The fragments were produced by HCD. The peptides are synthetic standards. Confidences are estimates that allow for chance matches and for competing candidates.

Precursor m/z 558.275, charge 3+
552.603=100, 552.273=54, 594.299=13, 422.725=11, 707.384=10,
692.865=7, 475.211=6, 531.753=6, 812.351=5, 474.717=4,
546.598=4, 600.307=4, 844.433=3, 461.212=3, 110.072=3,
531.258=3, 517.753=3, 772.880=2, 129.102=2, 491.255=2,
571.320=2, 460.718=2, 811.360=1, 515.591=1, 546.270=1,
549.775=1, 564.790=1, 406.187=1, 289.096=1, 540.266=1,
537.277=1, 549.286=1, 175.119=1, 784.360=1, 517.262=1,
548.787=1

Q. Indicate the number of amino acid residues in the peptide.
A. Peptide length = 14 residues.

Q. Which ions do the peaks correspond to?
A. 175.119 = y1 +R, 537.277 = y4 +SFQ, 594.299 = y5 +G, 707.384 = y6 +L, 422.725 = y7(2+) +H, 491.255 = y8(2+) +H, 564.790 = y9(2+) +F, 600.307 = y10(2+) +A, 692.865 = y12(2+) +GK, 772.880 = y13(2+) +C(+57.02), 515.591 = y13(3+), 289.096 = b2 +QC(+57.02), 540.266 = b9(2+), 811.360 = b7-H2O, 812.351 = b7-NH3, 406.187 = b7-H2O(2+), 474.717 = b8-H2O(2+), 475.211 = b8-NH3(2+), 531.258 = b9-H2O(2+), 531.753 = b9-NH3(2+), 552.273 = p-H2O(3+), 552.603 = p-NH3(3+), 110.072 = imm(H)

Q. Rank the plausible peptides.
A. QC(+57.02)GKAFHHLGSFQR
Estimated probability: 99%